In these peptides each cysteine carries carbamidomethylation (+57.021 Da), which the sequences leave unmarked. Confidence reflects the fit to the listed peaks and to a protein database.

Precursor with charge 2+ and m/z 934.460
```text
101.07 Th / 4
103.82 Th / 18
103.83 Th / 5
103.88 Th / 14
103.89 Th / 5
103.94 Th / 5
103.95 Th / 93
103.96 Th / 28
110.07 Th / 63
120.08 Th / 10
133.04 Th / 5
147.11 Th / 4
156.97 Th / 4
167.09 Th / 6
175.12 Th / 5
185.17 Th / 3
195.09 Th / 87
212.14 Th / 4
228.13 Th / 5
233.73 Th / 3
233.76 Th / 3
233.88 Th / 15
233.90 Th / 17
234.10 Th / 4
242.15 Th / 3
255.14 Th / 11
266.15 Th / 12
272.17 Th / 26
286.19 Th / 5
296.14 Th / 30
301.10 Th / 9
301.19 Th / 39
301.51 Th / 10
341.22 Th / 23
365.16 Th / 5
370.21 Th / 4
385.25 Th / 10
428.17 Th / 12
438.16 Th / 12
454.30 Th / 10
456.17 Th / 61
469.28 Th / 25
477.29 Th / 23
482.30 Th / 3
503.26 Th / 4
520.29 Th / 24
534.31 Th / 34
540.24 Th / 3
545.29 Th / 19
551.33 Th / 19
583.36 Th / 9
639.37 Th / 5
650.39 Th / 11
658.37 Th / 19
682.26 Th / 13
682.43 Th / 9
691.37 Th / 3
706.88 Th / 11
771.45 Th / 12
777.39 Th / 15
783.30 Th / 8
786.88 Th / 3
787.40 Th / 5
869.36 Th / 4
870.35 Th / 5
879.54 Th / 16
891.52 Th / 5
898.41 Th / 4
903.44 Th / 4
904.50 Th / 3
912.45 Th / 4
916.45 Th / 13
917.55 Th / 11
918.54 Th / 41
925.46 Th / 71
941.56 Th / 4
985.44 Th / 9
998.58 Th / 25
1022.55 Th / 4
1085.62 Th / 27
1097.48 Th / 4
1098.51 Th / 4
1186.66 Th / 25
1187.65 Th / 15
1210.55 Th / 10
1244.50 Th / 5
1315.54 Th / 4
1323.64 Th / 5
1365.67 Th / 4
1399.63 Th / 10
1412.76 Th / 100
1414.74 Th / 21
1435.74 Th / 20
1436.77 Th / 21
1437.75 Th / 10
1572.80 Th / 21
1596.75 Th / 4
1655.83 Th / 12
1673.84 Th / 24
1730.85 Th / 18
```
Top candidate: HGTCPETSGGLLICLPR
Match confidence: firm
Modified residues: only the fixed ones; Chemical formula: C78H130N24O25S2; Share of listed intensity explained: 53%; Backbone bonds with an ion: 14 of 16; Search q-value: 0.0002; Measured neutral mass: 1866.905 Da; Order taken from the database: P5-E6, G10-L11
Explained peaks: 110.07: H immonium; 133.04: C(cam) immonium; 167.09: a2; 175.12: y1; 195.09: b2; 228.13: int GGL; 255.14: y2-17; 272.17: y2; 296.14: b3; 341.22: int GGLL; 385.25: y3; 428.17: a4; 438.16: b4-18; 456.17: b4; 534.31: y10-18^2; 545.29: y4; 658.37: y5; 682.26: b6; 706.88: y13^2; 771.45: y6; 783.30: b7; 870.35: b8; 925.46: precursor-18^2; 941.56: y8; 998.58: y9; 1085.62: y10; 1097.48: b11; 1186.66: y11; 1210.55: b12; 1323.64: b13; 1412.76: y13; 1572.80: y14; 1596.75: b15; 1655.83: y15-18; 1673.84: y15; 1730.85: y16

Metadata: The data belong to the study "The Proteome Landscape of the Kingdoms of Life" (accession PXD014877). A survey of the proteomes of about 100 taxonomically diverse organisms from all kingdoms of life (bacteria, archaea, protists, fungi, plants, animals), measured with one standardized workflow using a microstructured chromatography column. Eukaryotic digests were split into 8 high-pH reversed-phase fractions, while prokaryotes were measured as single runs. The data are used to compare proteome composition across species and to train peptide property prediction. Conditions of this sample: organism: Gallus gallus; fraction: high-pH fraction 7. The protease used was trypsin. Fragmentation: HCD; instrument: Q Exactive.